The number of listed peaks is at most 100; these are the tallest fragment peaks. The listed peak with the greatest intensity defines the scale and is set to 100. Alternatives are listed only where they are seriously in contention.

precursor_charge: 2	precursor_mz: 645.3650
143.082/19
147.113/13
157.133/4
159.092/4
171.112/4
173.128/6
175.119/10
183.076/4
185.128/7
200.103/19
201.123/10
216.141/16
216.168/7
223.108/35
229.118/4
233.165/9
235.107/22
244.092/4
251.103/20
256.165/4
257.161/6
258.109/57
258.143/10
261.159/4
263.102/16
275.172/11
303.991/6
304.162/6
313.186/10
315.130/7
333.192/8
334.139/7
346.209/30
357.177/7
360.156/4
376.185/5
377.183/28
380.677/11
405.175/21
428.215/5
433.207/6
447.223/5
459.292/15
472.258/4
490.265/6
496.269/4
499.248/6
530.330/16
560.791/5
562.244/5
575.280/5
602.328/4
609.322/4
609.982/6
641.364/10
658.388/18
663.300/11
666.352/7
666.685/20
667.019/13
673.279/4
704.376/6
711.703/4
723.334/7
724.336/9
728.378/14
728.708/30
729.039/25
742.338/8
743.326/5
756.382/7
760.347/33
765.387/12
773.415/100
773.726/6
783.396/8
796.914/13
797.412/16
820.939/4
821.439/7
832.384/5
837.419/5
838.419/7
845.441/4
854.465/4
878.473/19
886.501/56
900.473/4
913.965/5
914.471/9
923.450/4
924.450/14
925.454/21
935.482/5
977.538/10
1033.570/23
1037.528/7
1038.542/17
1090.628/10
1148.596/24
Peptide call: AQLVLYENALR
Certainty: fairly confident, 90%
Mods: none | Chemical formula: C58H96N16O17 | Precursor error: +1.2 ppm | Share of listed intensity explained: 9% | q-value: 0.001 | Protein match: Formin homology 2 domain containing 1 (FHOD1, G3MYQ1) | Measured neutral mass: 1288.715 Da
Peak identities: [(878.47, "y7"), (200.10, "b2"), (765.39, "y6"), (977.54, "y8"), (175.12, "y1"), (313.19, "b3"), (1090.63, "y9"), (914.47, "b8-NH3"), (183.08, "b2-NH3"), (602.33, "y5")]

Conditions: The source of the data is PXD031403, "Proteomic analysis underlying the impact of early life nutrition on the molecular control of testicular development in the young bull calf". Biological source: Bos taurus. Conditions of this sample: material: testes parenchyma. Cleavage enzyme: trypsin. Spectra were acquired by HCD fragmentation; the instrument was Q Exactive.